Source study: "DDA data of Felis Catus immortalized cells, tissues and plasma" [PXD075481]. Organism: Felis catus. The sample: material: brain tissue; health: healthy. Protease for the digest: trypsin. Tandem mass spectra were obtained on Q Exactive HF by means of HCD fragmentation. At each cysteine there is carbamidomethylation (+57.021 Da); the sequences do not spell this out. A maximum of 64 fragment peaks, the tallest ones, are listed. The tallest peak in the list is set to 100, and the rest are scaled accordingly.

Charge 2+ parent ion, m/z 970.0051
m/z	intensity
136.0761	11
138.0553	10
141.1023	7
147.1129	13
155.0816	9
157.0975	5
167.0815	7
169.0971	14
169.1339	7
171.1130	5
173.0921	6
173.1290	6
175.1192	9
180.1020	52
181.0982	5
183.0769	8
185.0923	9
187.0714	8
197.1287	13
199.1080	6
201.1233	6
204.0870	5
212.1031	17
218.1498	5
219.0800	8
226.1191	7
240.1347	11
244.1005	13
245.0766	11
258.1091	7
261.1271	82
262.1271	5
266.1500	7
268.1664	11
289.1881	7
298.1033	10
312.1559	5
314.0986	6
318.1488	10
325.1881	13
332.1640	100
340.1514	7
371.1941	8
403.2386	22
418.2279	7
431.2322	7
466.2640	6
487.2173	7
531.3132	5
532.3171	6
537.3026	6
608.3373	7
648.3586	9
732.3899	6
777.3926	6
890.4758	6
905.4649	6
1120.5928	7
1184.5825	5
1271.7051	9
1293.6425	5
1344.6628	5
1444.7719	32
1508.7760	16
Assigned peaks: 332.1640 is b3, 261.1271 is b2, 1444.7719 is y13-CH4SO, 403.2386 is a4, 1508.7760 is y13, 197.1287 is b2-CH4SO, 325.1881 is PNL internal, 147.1129 is y1, 268.1664 is b3-CH4SO, 318.1488 is M[+15.9949]AV internal, 648.3586 is y6, 1120.5928 is y10-CH4SO, 431.2322 is b4, 890.4758 is y8, 777.3926 is y7, 1184.5825 is y10
Likeliest peptide: LM[+15.9949]AVPNLFM[+15.9949]LETVDSVK - confident
Chemical formula: C86H143N19O27S2; Monoisotopic mass: 1937.9842 Da; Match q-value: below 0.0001; Protein match: Pyridoxal phosphate homeostasis protein (PLPBP, A0ABI7ZY91); Protein positions: 170-186; Species: Felis catus; Observed mass: 1937.996 Da; Residues the ladder does not order: L1-M2, P5-L7, F8-M9, T12-V16